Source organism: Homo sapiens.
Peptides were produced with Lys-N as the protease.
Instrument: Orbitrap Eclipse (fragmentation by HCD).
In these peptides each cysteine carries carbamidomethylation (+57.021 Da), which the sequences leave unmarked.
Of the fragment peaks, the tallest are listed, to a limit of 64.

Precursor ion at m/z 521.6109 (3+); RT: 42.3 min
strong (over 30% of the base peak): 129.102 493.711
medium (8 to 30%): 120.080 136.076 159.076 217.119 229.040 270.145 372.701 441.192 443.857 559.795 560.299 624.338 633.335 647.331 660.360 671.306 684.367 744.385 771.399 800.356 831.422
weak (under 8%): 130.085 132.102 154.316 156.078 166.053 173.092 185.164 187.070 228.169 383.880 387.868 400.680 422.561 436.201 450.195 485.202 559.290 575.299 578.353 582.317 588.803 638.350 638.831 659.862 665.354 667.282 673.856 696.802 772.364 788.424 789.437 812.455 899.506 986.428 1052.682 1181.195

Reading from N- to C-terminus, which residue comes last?
Proline (P).

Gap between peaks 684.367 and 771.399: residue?
The step is 87.032; serine (S) has residue mass 87.032 and matches it.

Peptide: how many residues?
Length: 16 residues.

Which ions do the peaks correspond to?
217.119 y2 | 228.169 b2 | 684.367 b7 | 771.399 b8 | 560.299 b11++ | 588.803 b12++ | 673.856 b14++ | 270.145 y3-H2O | 136.076 Y immonium

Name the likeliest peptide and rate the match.
1. KVGGNLDSKGYGVATP, 0.99

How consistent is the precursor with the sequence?
The computed m/z is 521.6106; the error is therefore +0.5 ppm.